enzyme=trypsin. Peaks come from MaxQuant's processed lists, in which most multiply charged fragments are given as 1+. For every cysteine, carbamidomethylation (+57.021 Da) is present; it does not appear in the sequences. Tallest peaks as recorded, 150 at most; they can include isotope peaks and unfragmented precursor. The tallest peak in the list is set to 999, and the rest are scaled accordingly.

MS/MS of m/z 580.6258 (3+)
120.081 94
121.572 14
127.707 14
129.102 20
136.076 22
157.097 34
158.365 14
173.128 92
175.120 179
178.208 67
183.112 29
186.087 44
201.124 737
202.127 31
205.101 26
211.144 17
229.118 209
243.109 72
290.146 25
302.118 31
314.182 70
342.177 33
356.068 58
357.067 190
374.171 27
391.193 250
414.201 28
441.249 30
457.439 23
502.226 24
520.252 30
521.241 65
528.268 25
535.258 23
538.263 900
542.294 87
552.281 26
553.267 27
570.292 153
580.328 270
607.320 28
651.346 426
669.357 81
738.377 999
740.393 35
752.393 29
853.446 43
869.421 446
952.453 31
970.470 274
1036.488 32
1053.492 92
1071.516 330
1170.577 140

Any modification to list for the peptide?
No reportable modification.

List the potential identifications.
- DLGQGVVTTMSLFTDR (0.99)

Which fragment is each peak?
y6 738.377; y4 538.263; a2 201.124; y7 869.421; y5 651.346; y9 1071.516; y8 970.470; y3 391.193; b2 229.118; y1 175.120; b6 570.292; y10 1170.577; Imm-F 120.081; y9-H2O 1053.492; a6 542.294; b7 669.357; int GQG 243.109; y4-NH3 521.241; int GQ 186.087; b9-H2O 853.446; int GV 157.097; int GQGV 342.177; y8-H2O 952.453; a2 iso1 202.127; y4-H2O 520.252; b8-H2O 752.393; b4 414.201; b6-NH3 553.267; y3-NH3 374.171; b6-H2O 552.281; y2 290.146; int GV-CO 129.102

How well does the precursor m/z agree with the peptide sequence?
Theoretical m/z 580.6259; mass error -0.2 ppm.

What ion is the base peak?
The peak at m/z 738.377 is assigned to y6, which represents the last 6 residues (SLFTDR), charge 1+.

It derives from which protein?
ATP-citrate synthase (LOC113505697, A0A7E5WTZ2, Trichoplusia ni), residues 470 to 485.

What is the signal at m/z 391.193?
m/z 391.193 is labelled y3, which refers to the last 3 residues (TDR), charge 1+.